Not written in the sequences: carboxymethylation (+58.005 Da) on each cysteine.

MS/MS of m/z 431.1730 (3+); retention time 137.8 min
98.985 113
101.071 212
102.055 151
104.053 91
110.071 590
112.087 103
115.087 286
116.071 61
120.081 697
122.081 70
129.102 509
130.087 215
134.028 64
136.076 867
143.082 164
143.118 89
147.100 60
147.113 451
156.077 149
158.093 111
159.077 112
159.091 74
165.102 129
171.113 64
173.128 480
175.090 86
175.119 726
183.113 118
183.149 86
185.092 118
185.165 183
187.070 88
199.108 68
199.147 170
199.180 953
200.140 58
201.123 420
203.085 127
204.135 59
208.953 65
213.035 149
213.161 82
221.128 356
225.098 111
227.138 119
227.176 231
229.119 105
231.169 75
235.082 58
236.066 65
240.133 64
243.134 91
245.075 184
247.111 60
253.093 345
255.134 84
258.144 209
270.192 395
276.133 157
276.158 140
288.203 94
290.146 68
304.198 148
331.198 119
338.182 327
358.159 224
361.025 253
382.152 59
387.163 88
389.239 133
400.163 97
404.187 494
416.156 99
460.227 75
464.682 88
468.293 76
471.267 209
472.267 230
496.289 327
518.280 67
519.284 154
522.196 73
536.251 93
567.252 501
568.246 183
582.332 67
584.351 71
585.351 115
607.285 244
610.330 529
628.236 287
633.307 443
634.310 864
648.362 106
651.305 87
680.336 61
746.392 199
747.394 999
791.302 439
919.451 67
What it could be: {"TFDHYCEYR": "near certain"}
PTMs: only the fixed ones; Chemical formula: C57H74N14O19S; Explained intensity: 24%; Observed mass: 1290.497 Da; Residues whose order the peaks leave open: T1-F2, C6-E7
Matched peaks: imm. E 102.055; imm. H 110.071; imm. R-NH3 112.087; imm. F 120.081; imm. Y 136.076; y1-NH3 158.093; y1 175.119; a2 221.128; y2 338.182; int FDH 400.163; int DHY 416.156; y6++ 464.682; y7++ 522.196; y4 628.236; y5 791.302

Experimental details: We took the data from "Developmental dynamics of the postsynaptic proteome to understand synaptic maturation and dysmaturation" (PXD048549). The study covers Callithrix jacchus and Mus musculus. The study tracks how the protein composition of the postsynaptic density changes during brain development in mice (2 to 12 weeks) and common marmosets (0 to 24 months) using label-free proteomics of purified postsynaptic density fractions. This dataset holds a single marmoset brain run, so it supports no within-dataset comparison. The sample: health: normal; time: adult; extract: postsynaptic density fraction. Protease used: trypsin. Acquisition: HCD on Q Exactive HF-X.